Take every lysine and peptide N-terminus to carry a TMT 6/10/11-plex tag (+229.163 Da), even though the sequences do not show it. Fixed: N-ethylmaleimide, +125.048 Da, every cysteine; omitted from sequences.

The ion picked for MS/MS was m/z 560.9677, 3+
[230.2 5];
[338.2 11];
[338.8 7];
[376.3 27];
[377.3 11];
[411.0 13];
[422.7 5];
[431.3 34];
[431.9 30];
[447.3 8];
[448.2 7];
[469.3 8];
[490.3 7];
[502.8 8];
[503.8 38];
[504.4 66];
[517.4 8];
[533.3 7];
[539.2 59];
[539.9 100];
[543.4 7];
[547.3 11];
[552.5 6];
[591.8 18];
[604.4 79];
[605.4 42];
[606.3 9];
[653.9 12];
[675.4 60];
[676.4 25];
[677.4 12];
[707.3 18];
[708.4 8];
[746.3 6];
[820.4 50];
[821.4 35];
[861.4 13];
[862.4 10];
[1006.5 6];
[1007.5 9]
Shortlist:
1. SEGGFIWACK [99%]
Modifications: only the fixed ones
Formula: C72[13C]8H119N15[15N]2O20S
Monoisotopic mass: 1679.8747 Da
Source protein: Isocitrate dehydrogenase [NADP] cytoplasmic (Idh1, O88844)
Residues: 261-270
Neutral mass: 1679.881 Da
Peaks accounted for:
ion	m/z
y1	376.3
y2	604.4
y3	675.4
y3++	338.2
y4	861.4
y4++	431.3
b5	707.3
b6	820.4
b6++	411.0
b7	1006.5
b7++	503.8
b8++	539.2
y3 isotope	676.4
b5 isotope	708.4

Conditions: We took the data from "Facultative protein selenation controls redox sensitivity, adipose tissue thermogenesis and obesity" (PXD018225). Species sampled: Mus musculus. The protease used was trypsin. The instrument in this experiment was LTQ Orbitrap Velos; ions were fragmented by CID. Low-resolution MS/MS; allow 0.5 m/z on fragment masses.